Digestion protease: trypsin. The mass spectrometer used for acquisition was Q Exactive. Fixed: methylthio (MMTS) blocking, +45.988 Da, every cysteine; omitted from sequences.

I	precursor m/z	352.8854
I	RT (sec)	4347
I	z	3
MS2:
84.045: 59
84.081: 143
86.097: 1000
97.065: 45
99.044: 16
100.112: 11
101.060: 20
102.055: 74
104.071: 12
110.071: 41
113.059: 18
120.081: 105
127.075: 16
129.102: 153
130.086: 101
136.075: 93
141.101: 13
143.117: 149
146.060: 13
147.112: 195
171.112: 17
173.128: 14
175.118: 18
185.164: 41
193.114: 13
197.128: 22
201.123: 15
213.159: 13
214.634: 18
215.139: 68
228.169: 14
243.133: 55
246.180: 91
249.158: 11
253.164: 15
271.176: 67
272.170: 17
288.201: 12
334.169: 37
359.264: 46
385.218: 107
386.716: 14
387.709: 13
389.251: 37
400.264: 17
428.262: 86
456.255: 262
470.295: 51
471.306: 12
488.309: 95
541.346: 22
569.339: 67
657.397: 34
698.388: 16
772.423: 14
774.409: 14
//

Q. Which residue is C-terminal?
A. Residue: lysine (K).

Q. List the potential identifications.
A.
1. LRDAIEIVK, probability 0.99

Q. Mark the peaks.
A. immonium L/I = 86.097, b4 = 456.255, y1 = 147.112, y1-H2O = 129.102, immonium K-NH3 = 84.081, b3 = 385.218, y1-NH3 = 130.086, y4 = 488.309, y2 = 246.180, a4 = 428.262, immonium E = 102.055, internal IE-CO = 215.139, b5 = 569.339, immonium E-H2O = 84.045, internal IE = 243.133, y4-H2O = 470.295, y3 = 359.264, internal IV-CO = 185.164, a5 = 541.346, b6 = 698.388, b2-NH3 = 253.164, y2-H2O = 228.169, b3++ = 193.114, internal IV = 213.159

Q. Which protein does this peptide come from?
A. Calcium/calmodulin-dependent protein kinase II (CMK2, P22517), residues 333 to 341.

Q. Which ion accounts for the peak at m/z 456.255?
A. mz=456.255; ion=b4; description=the first 4 residues (LRDA), charge 1+